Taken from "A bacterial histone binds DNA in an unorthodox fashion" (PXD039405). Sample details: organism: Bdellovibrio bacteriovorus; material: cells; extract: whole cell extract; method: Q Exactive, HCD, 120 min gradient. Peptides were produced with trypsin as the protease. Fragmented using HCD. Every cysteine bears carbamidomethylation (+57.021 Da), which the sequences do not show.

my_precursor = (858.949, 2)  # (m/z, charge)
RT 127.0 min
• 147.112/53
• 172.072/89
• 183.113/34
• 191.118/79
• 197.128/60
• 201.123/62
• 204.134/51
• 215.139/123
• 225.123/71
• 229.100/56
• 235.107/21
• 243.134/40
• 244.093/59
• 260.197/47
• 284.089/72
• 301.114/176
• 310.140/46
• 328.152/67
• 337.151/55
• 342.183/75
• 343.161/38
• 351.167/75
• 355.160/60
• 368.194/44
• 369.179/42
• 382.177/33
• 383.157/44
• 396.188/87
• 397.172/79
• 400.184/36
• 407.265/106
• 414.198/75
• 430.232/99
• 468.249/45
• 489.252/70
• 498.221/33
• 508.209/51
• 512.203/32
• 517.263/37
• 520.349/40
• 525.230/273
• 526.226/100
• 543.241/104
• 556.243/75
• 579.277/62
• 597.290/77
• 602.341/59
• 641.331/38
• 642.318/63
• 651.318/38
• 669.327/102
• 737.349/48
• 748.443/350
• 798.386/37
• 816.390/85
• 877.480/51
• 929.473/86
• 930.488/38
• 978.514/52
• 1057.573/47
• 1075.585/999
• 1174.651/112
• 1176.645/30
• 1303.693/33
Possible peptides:
1. ELGNEVPTEPMIFLK [99%]
PTMs: none
Formula: C78H125N17O24S
Bond coverage: 10 of 14
Protein match: Fumarylacetoacetase-like C-terminal domain-containing protein (B9G79_12510, A0A1Z3NA27)
Protein's organism: Bdellovibrio bacteriovorus
Precursor neutral mass: 1715.883 Da
Order taken from the database: E1-L2, G3-N4, P7-T8, P10-M11
Peak identities:
• 147.112/53 "y1"
• 172.072/89 "internal-GN"
• 183.113/34 "?"
• 191.118/79 "?"
• 197.128/60 "internal-VP"
• 201.123/62 "?"
• 204.134/51 "?"
• 215.139/123 "a2"
• 225.123/71 "b2-H2O"
• 229.100/56 "internal-PM"
• 235.107/21 "?"
• 243.134/40 "b2"
• 244.093/59 "internal-NE"
• 260.197/47 "y2"
• 284.089/72 "?"
• 301.114/176 "internal-GNE"
• 310.140/46 "internal-PTE-H2O"
• 328.152/67 "internal-PTE"
• 337.151/55 "?"
• 342.183/75 "internal-PMI"
• 343.161/38 "internal-NEV"
• 351.167/75 "?"
• 355.160/60 "?"
• 368.194/44 "?"
• 369.179/42 "?"
• 382.177/33 "?"
• 383.157/44 "?"
• 396.188/87 "b4-H2O"
• 397.172/79 "b4-NH3"
• 400.184/36 "internal-GNEV"
• 407.265/106 "y3"
• 414.198/75 "b4"
• 430.232/99 "?"
• 468.249/45 "?"
• 489.252/70 "internal-PMIF"
• 498.221/33 "?"
• 508.209/51 "?"
• 512.203/32 "?"
• 517.263/37 "?"
• 520.349/40 "y4"
• 525.230/273 "b5-H2O"
• 526.226/100 "?"
• 543.241/104 "b5"
• 556.243/75 "internal-PTEPM"
• 579.277/62 "?"
• 597.290/77 "?"
• 602.341/59 "internal-PMIFL"
• 641.331/38 "?"
• 642.318/63 "b6"
• 651.318/38 "?"
• 669.327/102 "internal-PTEPMI"
• 737.349/48 "?"
• 748.443/350 "y6"
• 798.386/37 "?"
• 816.390/85 "?"
• 877.480/51 "y7"
• 929.473/86 "?"
• 930.488/38 "?"
• 978.514/52 "?"
• 1057.573/47 "y9-H2O"
• 1075.585/999 "y9"
• 1174.651/112 "y10"
• 1176.645/30 "?"
• 1303.693/33 "y11"